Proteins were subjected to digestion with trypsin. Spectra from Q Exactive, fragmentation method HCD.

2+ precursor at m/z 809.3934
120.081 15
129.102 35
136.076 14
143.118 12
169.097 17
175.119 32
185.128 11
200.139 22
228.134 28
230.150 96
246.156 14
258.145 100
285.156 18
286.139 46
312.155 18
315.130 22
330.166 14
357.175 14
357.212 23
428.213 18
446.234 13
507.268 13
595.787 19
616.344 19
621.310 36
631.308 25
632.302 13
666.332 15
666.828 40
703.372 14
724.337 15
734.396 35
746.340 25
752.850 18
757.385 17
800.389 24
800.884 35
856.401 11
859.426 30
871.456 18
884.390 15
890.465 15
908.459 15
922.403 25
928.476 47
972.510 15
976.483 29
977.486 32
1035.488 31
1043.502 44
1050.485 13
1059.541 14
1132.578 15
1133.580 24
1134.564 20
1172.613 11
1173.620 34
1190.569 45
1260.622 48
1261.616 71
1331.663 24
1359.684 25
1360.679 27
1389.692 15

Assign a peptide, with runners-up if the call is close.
{"LGDAAFDGHLNFNAR": "almost certain"}

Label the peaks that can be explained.
a(3) at 258.15 | y(11) at 1261.62 | y(8) at 928.48 | b(3) at 286.14 | y(10) at 1190.57 | y(9) at 1043.50 | y(12) 2+ at 666.83 | y(5) at 621.31 | y(6) at 734.40 | parent-NH3 2+ at 800.88 | y(1) at 175.12 | internal-LN at 228.13 | y(11) 2+ at 631.31 | parent-H2O 2+ at 800.39 | internal-GDAA at 315.13 | internal-LN-CO at 200.14 | y(10) 2+ at 595.79 | y(14) 2+ at 752.85 | y(7) at 871.46 | b(5) at 428.21 | b(9) at 884.39 | imm F at 120.08 | y(13) 2+ at 724.34 | y(2) at 246.16 | b(4) at 357.18 | y(4) at 507.27 | a(2) at 143.12

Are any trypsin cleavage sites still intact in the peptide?
Missed cleavages: none.